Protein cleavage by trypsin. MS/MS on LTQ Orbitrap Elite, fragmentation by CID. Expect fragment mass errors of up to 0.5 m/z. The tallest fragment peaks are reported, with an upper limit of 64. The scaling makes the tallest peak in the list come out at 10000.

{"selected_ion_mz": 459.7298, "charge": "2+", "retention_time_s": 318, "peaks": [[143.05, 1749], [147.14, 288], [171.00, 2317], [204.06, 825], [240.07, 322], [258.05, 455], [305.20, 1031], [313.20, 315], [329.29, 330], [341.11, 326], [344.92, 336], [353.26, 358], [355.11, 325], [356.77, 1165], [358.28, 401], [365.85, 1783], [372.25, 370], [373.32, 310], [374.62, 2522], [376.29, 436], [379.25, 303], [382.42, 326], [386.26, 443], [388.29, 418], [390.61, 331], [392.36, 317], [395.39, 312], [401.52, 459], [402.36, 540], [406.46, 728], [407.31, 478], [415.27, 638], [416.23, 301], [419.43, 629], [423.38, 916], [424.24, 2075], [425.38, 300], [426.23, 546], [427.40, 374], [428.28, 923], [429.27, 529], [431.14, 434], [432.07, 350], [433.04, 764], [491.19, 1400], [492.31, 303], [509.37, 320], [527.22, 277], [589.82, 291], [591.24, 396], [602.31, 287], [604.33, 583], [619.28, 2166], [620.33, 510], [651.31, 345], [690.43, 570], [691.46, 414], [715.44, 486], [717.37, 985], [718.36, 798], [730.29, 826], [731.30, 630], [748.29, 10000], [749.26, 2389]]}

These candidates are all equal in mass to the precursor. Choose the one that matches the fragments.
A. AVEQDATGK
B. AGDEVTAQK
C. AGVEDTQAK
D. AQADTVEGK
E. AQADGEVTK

Answer A: AVEQDATGK. Count of matched b and y ions: 12 for A, 4 for B, 5 for C, 6 for D and 3 for E.

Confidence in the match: 0.99
Ion assignments: 143.05 [a2+], 147.14 [y1+], 171.00 [b2+], 204.06 [y2+], 305.20 [y3+], 365.85 [y7-H2O++], 374.62 [y7++], 424.24 [y8++], 428.28 [b4+], 491.19 [y5+], 492.31 [y5+ M+1], 619.28 [y6+], 620.33 [y6+ M+1], 730.29 [y7-H2O+], 748.29 [y7+], 749.26 [y7+ M+1]